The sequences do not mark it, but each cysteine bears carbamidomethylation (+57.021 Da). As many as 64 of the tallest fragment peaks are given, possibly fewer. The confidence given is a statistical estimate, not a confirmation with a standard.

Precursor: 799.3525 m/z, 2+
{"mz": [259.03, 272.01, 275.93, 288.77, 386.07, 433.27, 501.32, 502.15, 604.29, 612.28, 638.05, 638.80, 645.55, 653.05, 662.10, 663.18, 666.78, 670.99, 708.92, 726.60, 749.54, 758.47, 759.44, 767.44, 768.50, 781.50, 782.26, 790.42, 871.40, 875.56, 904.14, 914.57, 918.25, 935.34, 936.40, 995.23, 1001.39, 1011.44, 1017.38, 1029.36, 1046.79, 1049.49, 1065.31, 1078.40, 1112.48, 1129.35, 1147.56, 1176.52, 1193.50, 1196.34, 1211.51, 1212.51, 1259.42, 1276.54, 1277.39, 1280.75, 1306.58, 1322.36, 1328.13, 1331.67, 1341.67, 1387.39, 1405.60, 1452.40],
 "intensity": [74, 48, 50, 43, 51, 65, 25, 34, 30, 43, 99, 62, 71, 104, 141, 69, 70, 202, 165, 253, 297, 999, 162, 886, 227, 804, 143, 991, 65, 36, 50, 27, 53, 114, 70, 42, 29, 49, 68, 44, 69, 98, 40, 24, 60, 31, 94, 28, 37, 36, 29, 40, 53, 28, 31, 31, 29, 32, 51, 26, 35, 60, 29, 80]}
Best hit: EKEFECHSM[Oxidation]KEK
Posterior probability: 98%
Chemical formula: C66H104N18O24S2; Mass error: -0.5 ppm; Intensity explained: 23%; Cleavages seen: 5 of 11; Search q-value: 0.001; Protein: Thyroid receptor-interacting protein 11 (TRIP11, Q15643); Position in protein: 1495-1506; Protein's organism: Homo sapiens
Peak identities: 259.03 (y2-NH3+), 275.93 (y2+), 386.07 (y3-H2O+), 638.05 (y5+), 670.99 (y10++), 790.42 (precursor-H2O++), 918.25 (y7-NH3+), 935.34 (y7+), 936.40 (y7+ M+1), 1029.36 (b8-H2O+), 1193.50 (y9-H2O+), 1211.51 (y9+)

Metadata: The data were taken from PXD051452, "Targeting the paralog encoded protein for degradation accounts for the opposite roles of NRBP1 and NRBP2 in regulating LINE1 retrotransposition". The analysed material came from Homo sapiens. Conditions of this sample: strain: MCF-7; material: cells; extract: immunoprecipitate, in-gel trypsin digest. Peptides were produced with trypsin as the protease. Fragment m/z values are accurate only to about 0.5.